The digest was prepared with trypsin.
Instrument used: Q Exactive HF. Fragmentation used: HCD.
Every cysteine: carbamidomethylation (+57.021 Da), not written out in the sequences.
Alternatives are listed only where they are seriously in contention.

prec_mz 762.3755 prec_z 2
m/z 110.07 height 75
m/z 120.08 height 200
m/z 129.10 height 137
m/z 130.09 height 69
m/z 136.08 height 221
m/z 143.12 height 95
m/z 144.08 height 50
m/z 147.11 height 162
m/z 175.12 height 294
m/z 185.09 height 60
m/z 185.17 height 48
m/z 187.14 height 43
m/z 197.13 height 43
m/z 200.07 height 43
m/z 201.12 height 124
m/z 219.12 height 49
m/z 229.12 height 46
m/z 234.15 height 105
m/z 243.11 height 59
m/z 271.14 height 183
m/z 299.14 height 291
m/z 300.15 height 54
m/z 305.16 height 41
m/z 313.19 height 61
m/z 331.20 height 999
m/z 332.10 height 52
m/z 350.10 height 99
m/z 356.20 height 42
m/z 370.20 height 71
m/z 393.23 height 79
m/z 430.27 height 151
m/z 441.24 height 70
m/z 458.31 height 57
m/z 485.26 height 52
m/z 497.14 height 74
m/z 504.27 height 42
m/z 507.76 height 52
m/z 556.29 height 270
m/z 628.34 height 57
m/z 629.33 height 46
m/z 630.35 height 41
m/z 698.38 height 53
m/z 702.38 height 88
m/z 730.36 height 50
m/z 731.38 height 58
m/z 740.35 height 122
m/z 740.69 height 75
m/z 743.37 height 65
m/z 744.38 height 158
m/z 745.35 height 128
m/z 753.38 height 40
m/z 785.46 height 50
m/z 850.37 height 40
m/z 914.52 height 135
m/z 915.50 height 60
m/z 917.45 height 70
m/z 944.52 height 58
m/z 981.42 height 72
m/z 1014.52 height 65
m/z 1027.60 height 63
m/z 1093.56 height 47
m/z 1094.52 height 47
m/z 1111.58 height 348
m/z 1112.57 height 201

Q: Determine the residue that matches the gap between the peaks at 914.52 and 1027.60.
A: The gap comes to 113.08. The residue that fits is leucine or isoleucine (L/I), residue mass 113.08.

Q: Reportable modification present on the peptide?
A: Yes; oxidation on M3 and oxidation on M4.

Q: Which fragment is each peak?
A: 147.11 -> y1, 234.15 -> y2, 331.20 -> y3, 430.27 -> y4, 914.52 -> y8, 1027.60 -> y9, 350.10 -> b3, 497.14 -> b4, 129.10 -> y1-H2O, 130.09 -> y1-NH3, 313.19 -> y3-H2O, 332.10 -> b3-H2O, 753.38 -> prec-H2O^2, 485.26 -> internal IEEL

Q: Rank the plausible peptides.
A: DSM(ox)M(ox)IEELLVPSK [0.99]

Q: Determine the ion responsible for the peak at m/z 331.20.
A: The peak at m/z 331.20 comes from y3, that is, the last 3 residues (PSK), charge 1+.

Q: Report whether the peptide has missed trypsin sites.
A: No, none.

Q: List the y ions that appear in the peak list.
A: y1, y2, y3, y4, y8 and y9.

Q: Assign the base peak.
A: Peak at m/z 331.20, assigned y3: the last 3 residues (PSK), charge 1+.